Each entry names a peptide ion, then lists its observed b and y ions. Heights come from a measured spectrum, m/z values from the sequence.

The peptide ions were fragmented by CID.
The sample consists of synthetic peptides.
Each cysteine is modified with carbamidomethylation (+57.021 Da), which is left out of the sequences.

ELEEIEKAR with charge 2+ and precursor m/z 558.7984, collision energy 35
175.119 101 <y1>
243.134 144 <b2>
246.156 212 <y2>
252.150 1 <y4(2+)>
308.692 36 <y5(2+)>
372.177 207 <b3>
373.214 247 <y6(2+)>
374.251 721 <y3>
437.735 613 <y7(2+)>
471.743 17 <b8(2+)>
494.277 587 <y8(2+)>
501.219 172 <b4>
503.294 999 <y4>
614.303 94 <b5>
616.378 778 <y5>
743.346 115 <b6>
745.420 727 <y6>
871.441 31 <b7>
874.463 753 <y7>
942.478 82 <b8>
987.547 6 <y8>

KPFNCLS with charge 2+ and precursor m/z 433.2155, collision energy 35
219.134 29 <y2>
226.155 93 <b2>
244.137 6 <b4(2+)>
324.152 193 <b5(2+)>
379.165 61 <y3>
380.694 999 <b6(2+)>
487.266 36 <b4>
493.208 38 <y4>
640.276 76 <y5>
647.297 301 <b5>
737.329 8 <y6>
760.381 670 <b6>

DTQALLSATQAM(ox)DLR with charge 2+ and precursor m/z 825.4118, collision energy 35
288.203 86 <y2>
345.140 29 <b3>
403.230 133 <y3>
416.178 116 <b4>
529.262 228 <b5>
550.265 247 <y4>
561.285 2 <y10(2+)>
621.302 516 <y5>
642.346 456 <b6>
653.345 8 <y12(2+)>
717.375 40 <y13(2+)>
729.378 241 <b7>
749.361 321 <y6>
767.898 22 <y14(2+)>
800.415 203 <b8>
850.409 737 <y7>
901.463 237 <b9>
921.446 437 <y8>
1008.478 999 <y9>
1029.521 142 <b10>
1100.558 207 <b11>
1121.562 428 <y10>
1234.646 100 <y11>
1247.594 146 <b12>
1305.683 52 <y12>
1362.621 59 <b13>
1433.742 1 <y13>
1475.705 158 <b14>

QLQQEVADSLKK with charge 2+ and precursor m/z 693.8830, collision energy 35
242.150 120 <b2>
275.208 113 <y2>
331.198 40 <y6(2+)>
370.208 207 <b3>
380.732 5 <y7(2+)>
388.292 66 <y3>
475.324 961 <y4>
498.267 85 <b4>
509.282 158 <y9(2+)>
573.312 221 <y10(2+)>
590.351 406 <y5>
620.830 163 <b11(2+)>
627.310 338 <b5>
629.854 282 <y11(2+)>
661.388 999 <y6>
726.378 52 <b6>
760.456 552 <y7>
797.415 125 <b7>
889.499 492 <y8>
912.442 261 <b8>
999.474 100 <b9>
1017.557 384 <y9>
1112.558 61 <b10>
1145.616 295 <y10>
1240.653 114 <b11>
1258.700 183 <y11>

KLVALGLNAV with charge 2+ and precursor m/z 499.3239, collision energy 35
189.123 62 <y2>
242.186 27 <b2>
303.166 142 <y3>
341.255 294 <b3>
348.244 1 <b7(2+)>
405.266 82 <b8(2+)>
412.292 219 <b4>
416.250 34 <y4>
440.784 999 <b9(2+)>
473.272 527 <y5>
525.376 835 <b5>
582.397 52 <b6>
586.356 156 <y6>
657.393 307 <y7>
695.481 319 <b7>
756.461 48 <y8>
809.524 181 <b8>
869.545 3 <y9>
880.561 369 <b9>

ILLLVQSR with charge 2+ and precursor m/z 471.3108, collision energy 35
175.119 21 <y1>
227.175 460 <b2>
245.143 3 <y4(2+)>
262.151 71 <y2>
340.259 268 <b3>
358.227 126 <y6(2+)>
390.210 230 <y3>
414.769 51 <y7(2+)>
453.344 300 <b4>
489.278 523 <y4>
552.412 129 <b5>
602.362 410 <y5>
680.471 52 <b6>
715.446 999 <y6>
767.503 15 <b7>
828.530 38 <y7>

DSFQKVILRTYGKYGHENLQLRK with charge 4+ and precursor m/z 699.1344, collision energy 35
203.066 4 <b2>
257.833 12 <y6(3+)>
303.214 8 <y2>
329.224 16 <y5(2+)>
346.533 8 <y8(3+)>
350.135 23 <b3>
353.182 2 <b6(2+)>
363.213 10 <b9(3+)>
386.245 20 <y6(2+)>
396.896 14 <b10(3+)>
416.298 43 <y3>
450.767 57 <y7(2+)>
451.250 57 <b11(3+)>
462.593 6 <y11(3+)>
466.266 22 <b8(2+)>
470.258 18 <b12(3+)>
478.193 34 <b4>
481.600 5 <y12(3+)>
512.956 24 <b13(3+)>
519.296 36 <y8(2+)>
544.317 114 <b9(2+)>
544.357 114 <y4>
547.807 54 <y9(2+)>
567.310 28 <b14(3+)>
569.637 16 <y14(3+)>
586.318 65 <b15(3+)>
606.288 130 <b5>
621.671 88 <y15(3+)>
629.339 117 <y10(2+)>
632.004 276 <b16(3+)>
657.441 101 <y5>
659.366 157 <y16(3+)>
675.018 299 <b17(3+)>
676.372 128 <b11(2+)>
705.357 34 <b6>
713.032 24 <b18(3+)>
721.897 28 <y12(2+)>
750.727 107 <b19(3+)>
771.484 266 <y6>
772.781 999 <y19(3+)>
793.413 58 <b20(3+)>
815.468 411 <y20(3+)>
818.441 110 <b7>
850.462 92 <b14(2+)>
853.952 124 <y14(2+)>
864.490 258 <y21(3+)>
878.973 67 <b15(2+)>
883.142 129 <b22(3+)>
893.501 15 <y22(3+)>
900.526 144 <y7>
931.525 41 <b8>
947.502 54 <b16(2+)>
988.545 9 <y16(2+)>
1037.585 24 <y8>
1045.087 30 <y17(2+)>
1069.045 17 <b18(2+)>
1087.626 11 <b9>
1094.607 46 <y9>
1094.621 46 <y18(2+)>
1125.587 6 <b19(2+)>
1158.669 6 <y19(2+)>
1188.674 2 <b10>
1222.698 3 <y20(2+)>
1257.670 12 <y10>
1296.232 1 <y21(2+)>
1351.737 5 <b11>
1385.765 1 <y11>
1536.853 2 <b13>
1605.850 1 <y13>
1756.938 3 <b15>

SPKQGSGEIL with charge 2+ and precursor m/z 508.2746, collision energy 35
185.092 12 <b2>
245.186 122 <y2>
293.153 1 <b6(2+)>
313.187 48 <b3>
321.664 3 <b7(2+)>
374.229 3 <y3>
386.185 250 <b8(2+)>
416.232 21 <y8(2+)>
431.250 6 <y4>
441.246 29 <b4>
442.727 999 <b9(2+)>
464.759 62 <y9(2+)>
498.267 17 <b5>
518.282 4 <y5>
575.304 14 <y6>
585.299 30 <b6>
642.321 24 <b7>
703.362 30 <y7>
771.363 540 <b8>
831.457 33 <y8>
884.447 138 <b9>
928.510 1 <y9>

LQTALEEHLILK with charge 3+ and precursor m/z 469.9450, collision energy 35
147.113 14 <y1>
187.144 4 <y3(2+)>
242.150 85 <b2>
260.197 19 <y2>
312.216 19 <y5(2+)>
343.198 12 <b3>
373.281 32 <y3>
376.737 20 <y6(2+)>
414.235 10 <b4>
441.258 31 <y7(2+)>
486.365 19 <y4>
497.800 31 <y8(2+)>
518.277 10 <b9(2+)>
527.319 6 <b5>
533.319 79 <y9(2+)>
574.819 49 <b10(2+)>
583.843 999 <y10(2+)>
623.424 28 <y5>
631.361 49 <b11(2+)>
647.872 96 <y11(2+)>
656.361 3 <b6>
752.466 11 <y6>
785.404 2 <b7>
881.509 12 <y7>
922.463 1 <b8>
994.593 5 <y8>
1035.547 2 <b9>
1065.630 1 <y9>
1148.631 1 <b10>

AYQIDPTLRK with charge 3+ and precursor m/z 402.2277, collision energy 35
147.113 2 <y1>
235.108 129 <b2>
259.176 1 <y4(2+)>
303.214 3 <y2>
307.703 251 <y5(2+)>
363.166 50 <b3>
365.216 20 <y6(2+)>
416.298 2 <y3>
421.758 229 <y7(2+)>
485.788 999 <y8(2+)>
517.346 4 <y4>
529.785 2 <b9(2+)>
567.319 54 <y9(2+)>
591.277 47 <b5>
614.398 12 <y5>
688.330 1 <b6>
729.425 1 <y6>
789.378 1 <b7>
842.509 1 <y7>

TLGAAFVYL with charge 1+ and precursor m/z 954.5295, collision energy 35
272.160 1 <b3>
295.165 28 <y2>
343.198 7 <b4>
394.234 6 <y3>
414.235 31 <b5>
541.302 76 <y4>
561.303 215 <b6>
612.339 25 <y5>
660.372 999 <b7>
683.376 12 <y6>
740.398 106 <y7>
823.435 717 <b8>
853.482 2 <y8>